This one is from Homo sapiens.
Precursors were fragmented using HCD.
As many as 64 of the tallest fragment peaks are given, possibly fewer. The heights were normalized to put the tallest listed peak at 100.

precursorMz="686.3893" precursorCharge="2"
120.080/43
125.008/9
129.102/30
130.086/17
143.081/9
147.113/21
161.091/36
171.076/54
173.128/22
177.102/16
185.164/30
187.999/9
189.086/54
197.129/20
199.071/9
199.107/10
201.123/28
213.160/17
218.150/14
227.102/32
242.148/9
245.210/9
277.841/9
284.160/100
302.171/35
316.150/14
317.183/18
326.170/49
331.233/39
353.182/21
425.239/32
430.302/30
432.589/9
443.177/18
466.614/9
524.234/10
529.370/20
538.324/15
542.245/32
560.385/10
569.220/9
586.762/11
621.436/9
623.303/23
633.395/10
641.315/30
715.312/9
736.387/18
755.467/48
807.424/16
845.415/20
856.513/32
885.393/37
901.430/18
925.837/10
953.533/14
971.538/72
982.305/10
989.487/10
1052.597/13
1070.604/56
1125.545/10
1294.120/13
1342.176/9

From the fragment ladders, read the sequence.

The 2+ precursor at m/z 686.3893 corresponds to a neutral mass of 1370.764 Da.

Series: y; read from: C-terminus; start: water plus a proton (19.018):
y1 147.113: +128.095 = K
y2 218.150: +71.037 = A
y3 331.233: +113.083 = L/I
y4 430.302: +99.069 = V
y5 529.370: +99.068 = V
y7 755.467: +226.097 = perhaps E + P (order unknown)
y8 856.513: +101.046 = T
y9 971.538: +115.025 = D
y10 1070.604: +99.066 = V
Delta mass, final y ion to intact peptide (MH+): 301.17 = a gap, not read here

Take a proton (1.007) as the start and read the b series from the N-terminus:
b2 189.086: +188.079 = perhaps G + M, or S + T (order unknown)
b3 302.171: +113.085 = L/I

So far the sequence reads [188.079]LVDT[226.097]VVLAK, with masses in place of the unread parts. L stands for leucine or isoleucine, which have the same mass.

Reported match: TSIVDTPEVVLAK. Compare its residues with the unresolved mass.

188.079 = TS (calculated 188.080)
226.097 = PE (calculated 226.095)
The whole peptide comes to 1370.766 Da, against 1370.764 measured.

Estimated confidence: confident
Identified fragments: 147.11 (y1), 218.15 (y2), 331.23 (y3), 430.30 (y4), 529.37 (y5), 755.47 (y7), 856.51 (y8), 971.54 (y9), 1070.60 (y10), 189.09 (b2), 302.17 (b3), 129.10 (y1-H2O), 130.09 (y1-NH3), 201.12 (y2-NH3), 953.53 (y9-H2O), 1052.60 (y10-H2O), 171.08 (b2-H2O), 284.16 (b3-H2O), 161.09 (a2), 185.16 (int(IV-CO)), 199.11 (int(TP)), 213.16 (int(IV)), 227.10 (int(PE)), 316.15 (int(VDT)), 326.17 (int(PEV)), 425.24 (int(PEVV)), 443.18 (int(DTPE)), 538.32 (int(PEVVL))